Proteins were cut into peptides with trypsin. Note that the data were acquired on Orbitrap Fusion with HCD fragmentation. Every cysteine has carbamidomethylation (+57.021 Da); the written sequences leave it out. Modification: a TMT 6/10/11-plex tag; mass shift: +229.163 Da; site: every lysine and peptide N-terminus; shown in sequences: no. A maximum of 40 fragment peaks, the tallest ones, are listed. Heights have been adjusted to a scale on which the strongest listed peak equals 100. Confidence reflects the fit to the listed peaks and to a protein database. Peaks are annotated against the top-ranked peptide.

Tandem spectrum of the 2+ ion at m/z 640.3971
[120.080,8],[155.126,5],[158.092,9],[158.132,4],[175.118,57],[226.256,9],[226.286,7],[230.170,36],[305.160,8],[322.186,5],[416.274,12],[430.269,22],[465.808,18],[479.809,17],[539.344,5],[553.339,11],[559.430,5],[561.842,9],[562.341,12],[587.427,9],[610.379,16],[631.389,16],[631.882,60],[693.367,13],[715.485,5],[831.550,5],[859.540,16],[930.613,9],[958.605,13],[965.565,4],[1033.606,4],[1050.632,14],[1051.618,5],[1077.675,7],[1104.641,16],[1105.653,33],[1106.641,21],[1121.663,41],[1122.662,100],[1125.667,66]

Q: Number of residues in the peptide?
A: Number of residues: 8.

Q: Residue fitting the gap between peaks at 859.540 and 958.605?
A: The peaks are 99.065 apart, matching valine (V) with residue mass 99.068.

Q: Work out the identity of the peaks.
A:
- 631.882: p-NH3++
- 175.118: y1
- 230.170: whole tag
- 430.269: b5++
- 479.809: b6++
- 859.540: b5
- 631.389: p-H2O++
- 958.605: b6
- 693.367: y7
- 553.339: b7++
- 158.092: y1-NH3
- 930.613: a6
- 587.427: b1
- 305.160: y2-NH3
- 120.080: imm. F
- 559.430: a1
- 715.485: b3
- 322.186: y2

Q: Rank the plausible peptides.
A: KGAGSVFR
Certainty: 99%

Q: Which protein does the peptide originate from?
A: Large ribosomal subunit protein uL2 (RPL8, P62917), residues 10 to 17.

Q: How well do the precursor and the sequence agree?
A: The calculated value is m/z 640.3980, and the resulting error is -1.4 ppm.

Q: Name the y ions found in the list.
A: y1, y2 and y7.